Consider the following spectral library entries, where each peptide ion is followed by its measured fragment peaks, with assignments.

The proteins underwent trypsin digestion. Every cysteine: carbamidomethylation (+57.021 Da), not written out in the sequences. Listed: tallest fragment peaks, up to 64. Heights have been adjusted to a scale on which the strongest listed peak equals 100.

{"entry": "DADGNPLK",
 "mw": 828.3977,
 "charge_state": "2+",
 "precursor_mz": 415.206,
 "mz": [110.071,114.055,115.086,129.102,130.086,136.076,141.066,142.050,147.113,159.076,169.061,175.119,183.149,185.165,187.071,201.123,211.144,212.102,215.951,229.118,230.077,239.066,241.117,242.185,249.159,260.196,267.061,269.087,269.124,277.153,284.087,287.098,302.097,339.238,344.976,355.161,357.249,366.140,367.124,369.199,374.152,374.645,382.208,383.157,384.151,397.794,430.239,438.125,440.235,454.265,469.239,471.292,480.207,528.313,553.319,588.343,618.306,625.328,626.315,643.339,701.428,714.375,716.383,724.359],
 "i": [4,1,1,16,9,16,19,3,18,100,2,8,9,4,28,3,6,2,9,1,3,2,1,1,11,5,1,2,4,5,1,11,2,3,11,3,43,2,4,1,1,1,2,4,9,1,1,1,9,3,1,2,4,28,21,3,3,3,2,64,3,2,10,3],
 "ann": ["","","","y1-H2O","y1-NH3","","","","y1","a2","b2-H2O","","internal-PL-CO","","b2","","internal-PL","internal-NP","","","","","","y2-H2O","","y2","","","internal-GNP","","b3-H2O","internal-DGN","b3","y3-H2O","","","y3","","","","","","internal-GNPL","","internal-DGNP","","","","","y4-NH3","","y4","","y5","","","","y6-H2O","y6-NH3","y6","","y7","",""]}
Assignment confidence: 99%

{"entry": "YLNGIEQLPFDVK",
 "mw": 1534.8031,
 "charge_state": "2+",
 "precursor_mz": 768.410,
 "mz": [110.071,120.081,129.102,130.086,136.075,143.118,147.112,159.091,169.097,169.133,171.112,172.071,173.128,175.118,183.149,185.164,191.118,197.128,199.180,201.123,211.143,212.102,215.139,217.133,218.149,227.175,228.133,229.118,240.133,246.180,249.159,258.107,277.154,285.155,353.218,360.154,361.208,371.191,391.196,412.217,431.228,448.214,459.222,516.280,533.308,587.319,605.327,655.338,718.411,822.433,829.448,846.467,909.466,931.497,957.501,975.512,1022.547,1088.598,1109.578,1145.616,1196.611,1242.635,1259.660,1309.702],
 "i": [7,34,19,12,98,8,22,6,5,6,8,12,6,11,19,6,8,7,24,9,7,5,6,6,5,21,9,5,8,19,75,6,28,22,9,30,9,5,5,6,8,13,13,6,7,6,100,6,23,7,9,11,13,5,11,43,5,6,8,17,11,6,21,8],
 "ann": ["","immonium F","y1-H2O","y1-NH3","immonium Y","internal-GI-CO","y1","","","","internal-GI","internal-NG","","","internal-LP-CO","","","","","","internal-LP","","","","","","internal-LN","","","y2","a2","internal-EQ","b2","internal-LNG","","internal-PFD","y3","internal-IEQ","b3","","","b4","internal-PFDV","","","y5-H2O","y5","","y6","","y7-NH3","y7","","","y8-H2O","y8","","y9","","y10","","y11-NH3","y11",""]}
Assignment confidence: 99%

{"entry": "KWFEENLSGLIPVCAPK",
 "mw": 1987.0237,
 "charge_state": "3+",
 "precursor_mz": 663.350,
 "mz": [101.071,119.516,120.081,129.102,130.086,136.075,143.117,147.112,157.133,159.091,169.133,173.128,175.118,185.128,197.127,199.180,200.139,215.137,216.097,226.154,244.165,258.144,291.657,303.324,315.202,336.180,357.157,428.195,475.233,514.295,591.287,595.293,636.587,671.352,673.348,708.284,720.329,784.437,813.523,834.377,874.931,884.559,928.453,954.544,1091.513,1204.599],
 "i": [3,2,21,17,3,18,4,4,3,2,12,4,4,3,3,3,3,4,3,3,5,4,3,13,3,17,15,17,14,3,3,3,3,100,7,4,4,10,3,11,3,9,3,5,26,22],
 "ann": ["","","immonium F","y1-H2O","y1-NH3","","","y1","","immonium W","internal-PV-CO","","","","internal-PV","","","","","y2-H2O","y2","internal-LSG","","","y3","y6++","internal-PVC","internal-PVCA","y4","","b4","","","y6","","","b5","y7","","b6","","","","y9","b9","b10"]}
Assignment confidence: 99%